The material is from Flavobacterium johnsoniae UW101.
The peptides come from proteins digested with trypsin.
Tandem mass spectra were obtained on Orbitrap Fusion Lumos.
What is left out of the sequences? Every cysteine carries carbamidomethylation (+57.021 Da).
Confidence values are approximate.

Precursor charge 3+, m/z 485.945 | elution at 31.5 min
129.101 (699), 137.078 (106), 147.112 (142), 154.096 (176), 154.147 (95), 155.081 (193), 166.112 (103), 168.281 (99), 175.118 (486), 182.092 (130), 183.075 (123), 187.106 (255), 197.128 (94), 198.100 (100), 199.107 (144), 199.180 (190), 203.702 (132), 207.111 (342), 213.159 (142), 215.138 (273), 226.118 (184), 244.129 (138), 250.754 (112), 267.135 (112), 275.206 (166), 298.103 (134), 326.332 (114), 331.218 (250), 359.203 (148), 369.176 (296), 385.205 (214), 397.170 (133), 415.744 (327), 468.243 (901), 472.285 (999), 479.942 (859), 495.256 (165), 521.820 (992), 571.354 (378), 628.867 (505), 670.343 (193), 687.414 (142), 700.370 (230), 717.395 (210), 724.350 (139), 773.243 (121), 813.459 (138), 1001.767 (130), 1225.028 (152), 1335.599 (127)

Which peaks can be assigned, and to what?
y2++ = 166.112, y1 = 175.118, b2-H2O = 182.092, b2-NH3 = 183.075, internal VI = 213.159, b3-NH3 = 298.103, y2 = 331.218, y6++ = 359.203, internal ADVV = 385.205, b4-NH3 = 397.170, y7++ = 415.744, y8++ = 472.285, p-H2O+++ = 479.942, b5-H2O = 495.256, y9++ = 521.820, y10++ = 571.354, y11++ = 628.867, y6-NH3 = 700.370, y6 = 717.395, y7-NH3 = 813.459

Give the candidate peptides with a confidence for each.
#1 QADVVILSIGERR - near certain